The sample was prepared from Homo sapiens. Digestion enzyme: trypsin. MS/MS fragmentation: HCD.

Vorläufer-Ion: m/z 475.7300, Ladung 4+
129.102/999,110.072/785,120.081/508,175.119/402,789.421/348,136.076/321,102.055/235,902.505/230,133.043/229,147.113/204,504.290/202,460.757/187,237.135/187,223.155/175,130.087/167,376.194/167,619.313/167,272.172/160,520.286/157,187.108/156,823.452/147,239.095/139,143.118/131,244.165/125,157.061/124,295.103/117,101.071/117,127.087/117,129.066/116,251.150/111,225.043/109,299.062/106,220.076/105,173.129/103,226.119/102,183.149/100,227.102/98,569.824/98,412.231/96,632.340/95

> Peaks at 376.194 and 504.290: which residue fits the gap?
The interval measures 128.096 and matches lysine (K), residue mass 128.095.

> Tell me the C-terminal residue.
Arginine, R.

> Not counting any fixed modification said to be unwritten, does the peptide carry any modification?
Yes, namely carbamidomethylation on C1.

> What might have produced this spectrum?
#1 C(cam)SDNDGIVHIAVDKNSR | 0.99

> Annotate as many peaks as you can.
| m/z | ion |
|---|---|
| 110.072 | H immonium |
| 133.043 | a1 |
| 175.119 | y1 |
| 220.076 | a2 |
| 376.194 | y3 |
| 504.290 | y4 |
| 520.286 | y9++ |
| 569.824 | y10++ |
| 619.313 | y5 |
| 789.421 | y7 |
| 902.505 | y8 |

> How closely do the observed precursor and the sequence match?
The calculated m/z is 475.7299, so the error is +0.2 ppm.

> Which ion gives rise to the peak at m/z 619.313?
m/z 619.313 = y5; the last 5 residues (DKNSR), charge 1+.

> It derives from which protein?
Inner nuclear membrane protein Man1 (LEMD3, Q9Y2U8), residues 814 to 830.